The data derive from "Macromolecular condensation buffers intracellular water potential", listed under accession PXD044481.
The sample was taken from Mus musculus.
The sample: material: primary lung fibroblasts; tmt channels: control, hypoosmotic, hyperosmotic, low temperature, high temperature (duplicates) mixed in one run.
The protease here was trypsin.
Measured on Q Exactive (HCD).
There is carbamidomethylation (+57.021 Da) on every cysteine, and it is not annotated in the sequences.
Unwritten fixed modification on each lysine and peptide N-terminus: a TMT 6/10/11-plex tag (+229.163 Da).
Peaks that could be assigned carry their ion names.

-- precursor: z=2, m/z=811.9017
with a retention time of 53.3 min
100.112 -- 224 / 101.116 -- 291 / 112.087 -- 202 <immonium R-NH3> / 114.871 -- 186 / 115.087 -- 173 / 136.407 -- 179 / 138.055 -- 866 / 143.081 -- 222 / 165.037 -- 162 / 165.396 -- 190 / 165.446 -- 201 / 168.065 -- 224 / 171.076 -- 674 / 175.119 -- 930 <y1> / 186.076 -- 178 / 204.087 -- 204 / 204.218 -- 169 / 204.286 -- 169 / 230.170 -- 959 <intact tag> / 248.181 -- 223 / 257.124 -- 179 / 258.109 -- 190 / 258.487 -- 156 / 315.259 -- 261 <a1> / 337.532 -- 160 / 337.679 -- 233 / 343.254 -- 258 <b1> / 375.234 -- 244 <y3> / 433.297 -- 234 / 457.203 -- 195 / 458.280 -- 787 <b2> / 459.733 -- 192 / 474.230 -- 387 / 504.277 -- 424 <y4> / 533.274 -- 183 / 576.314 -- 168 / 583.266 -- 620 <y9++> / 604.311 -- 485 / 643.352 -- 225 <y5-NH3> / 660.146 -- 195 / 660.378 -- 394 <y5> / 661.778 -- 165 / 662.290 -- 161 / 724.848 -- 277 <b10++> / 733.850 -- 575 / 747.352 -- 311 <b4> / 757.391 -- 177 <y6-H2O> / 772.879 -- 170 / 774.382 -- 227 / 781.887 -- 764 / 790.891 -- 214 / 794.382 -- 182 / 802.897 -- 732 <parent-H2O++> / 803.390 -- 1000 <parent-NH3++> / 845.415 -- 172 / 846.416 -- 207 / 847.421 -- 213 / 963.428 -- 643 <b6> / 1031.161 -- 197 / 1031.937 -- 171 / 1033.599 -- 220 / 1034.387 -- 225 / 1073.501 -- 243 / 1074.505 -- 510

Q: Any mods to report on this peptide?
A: No reportable modification.

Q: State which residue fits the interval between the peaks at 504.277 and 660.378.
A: The gap is 156.101, which matches arginine (R), residue mass 156.101.

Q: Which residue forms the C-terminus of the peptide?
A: Residue: arginine (R).

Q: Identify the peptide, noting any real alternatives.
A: LDCETDREISR, 0.99

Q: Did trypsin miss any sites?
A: 1 found, after R7.

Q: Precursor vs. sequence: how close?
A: Referenced to the computed m/z of 811.9039, the error is -2.7 ppm.

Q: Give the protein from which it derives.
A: Ras-related protein Rab-12 (Rab12, P35283), residues 156 to 166.

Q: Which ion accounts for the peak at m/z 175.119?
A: m/z 175.119 is labelled y1, which refers to the last residue (R), charge 1+.